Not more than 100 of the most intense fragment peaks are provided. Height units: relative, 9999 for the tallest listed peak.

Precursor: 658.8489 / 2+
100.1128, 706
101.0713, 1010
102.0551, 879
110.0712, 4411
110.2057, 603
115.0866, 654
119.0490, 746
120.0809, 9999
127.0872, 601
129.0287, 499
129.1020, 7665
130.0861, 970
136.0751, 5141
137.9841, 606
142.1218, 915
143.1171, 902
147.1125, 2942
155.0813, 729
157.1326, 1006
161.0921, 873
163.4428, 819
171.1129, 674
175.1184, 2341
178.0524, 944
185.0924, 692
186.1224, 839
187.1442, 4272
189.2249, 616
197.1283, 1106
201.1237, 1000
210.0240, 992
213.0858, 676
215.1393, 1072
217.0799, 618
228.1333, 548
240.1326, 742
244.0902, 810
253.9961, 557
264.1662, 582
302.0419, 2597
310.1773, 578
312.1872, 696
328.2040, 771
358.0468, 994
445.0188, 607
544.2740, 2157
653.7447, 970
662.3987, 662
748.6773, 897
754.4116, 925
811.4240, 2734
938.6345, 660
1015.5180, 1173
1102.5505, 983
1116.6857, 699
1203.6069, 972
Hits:
* ITSGFGPIYAYK 99%
PTMs: none | Matched intensity: 54% | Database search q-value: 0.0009 | Neutral mass: 1315.683 Da | Order not shown by the fragments: G4-F5, P7-I8, Y9-A10
Fragment matches: F immonium 120.08, internal GP-CO 127.09, y1-H2O 129.10, y1-NH3 130.09, Y immonium 136.08, y1 147.11, internal GP 155.08, a2 187.14, b2-H2O 197.13, b2 215.14, y2 310.18, y4 544.27, y6 754.41, y7 811.42, y9 1015.52, y10 1102.55, y11 1203.61

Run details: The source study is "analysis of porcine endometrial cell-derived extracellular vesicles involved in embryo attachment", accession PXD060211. Sample organism: Sus scrofa domesticus. Experimental condition: strain: primary endometrial cells; material: extracellular vesicles from cell culture medium; medium: DMEM without fetal bovine serum. The digesting enzyme was trypsin. Instrument | Q Exactive.